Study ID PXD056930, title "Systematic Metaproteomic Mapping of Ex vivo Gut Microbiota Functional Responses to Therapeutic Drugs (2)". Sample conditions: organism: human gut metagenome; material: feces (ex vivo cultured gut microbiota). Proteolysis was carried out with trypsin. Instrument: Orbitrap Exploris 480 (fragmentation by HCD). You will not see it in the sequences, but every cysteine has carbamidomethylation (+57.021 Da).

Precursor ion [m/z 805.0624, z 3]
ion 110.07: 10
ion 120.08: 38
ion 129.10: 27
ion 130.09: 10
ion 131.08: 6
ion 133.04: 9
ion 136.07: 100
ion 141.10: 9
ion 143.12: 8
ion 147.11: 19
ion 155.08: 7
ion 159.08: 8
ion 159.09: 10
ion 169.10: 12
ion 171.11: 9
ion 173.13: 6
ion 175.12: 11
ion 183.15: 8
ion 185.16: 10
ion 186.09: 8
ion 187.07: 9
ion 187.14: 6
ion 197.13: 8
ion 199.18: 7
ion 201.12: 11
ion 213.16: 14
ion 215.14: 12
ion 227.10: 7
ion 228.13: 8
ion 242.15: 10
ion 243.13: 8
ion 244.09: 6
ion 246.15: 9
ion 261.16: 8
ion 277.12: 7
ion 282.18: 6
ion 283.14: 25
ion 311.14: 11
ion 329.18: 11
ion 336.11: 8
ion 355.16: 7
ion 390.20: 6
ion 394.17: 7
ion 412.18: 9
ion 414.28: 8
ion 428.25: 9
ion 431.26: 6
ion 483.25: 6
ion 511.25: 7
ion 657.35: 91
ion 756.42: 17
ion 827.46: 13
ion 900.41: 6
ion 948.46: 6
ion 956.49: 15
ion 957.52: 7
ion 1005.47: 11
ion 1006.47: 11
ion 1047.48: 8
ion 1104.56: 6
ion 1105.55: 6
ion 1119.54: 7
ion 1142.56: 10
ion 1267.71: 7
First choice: FYTEVLGLSCTGEEAVPEQGVK (prob. 0.90)
Mods: only the fixed ones
Formula: C106H165N25O37S
Error: +5.6 ppm
Matched intensity: 67%
Measured neutral mass: 2412.165 Da
Stretches of unproven order: F1-Y2, E4-T11, G12-E13, P17-E18, Q19-V21
Fragment assignments: 120.08: Imm-F, 129.10: y1-H2O, 130.09: y1-NH3, 131.08: internal-TG-CO, 133.04: Imm-C(cam), 136.07: Imm-Y, 143.12: internal-LG-CO, 147.11: y1, 159.08: internal-TG, 171.11: internal-LG, 173.13: internal-LS-CO, 185.16: internal-VL-CO, 186.09: internal-QG, 187.07: internal-GE, 197.13: internal-VP, 201.12: internal-LS, 213.16: internal-VL, 227.10: internal-PE, 283.14: a2, 311.14: b2, 329.18: y6²⁺, 355.16: internal-PEQ, 394.17: b3-H2O, 412.18: b3, 431.26: y4, 511.25: internal-PEQGV, 657.35: y6, 756.42: y7, 827.46: y8, 956.49: y9, 1142.56: y11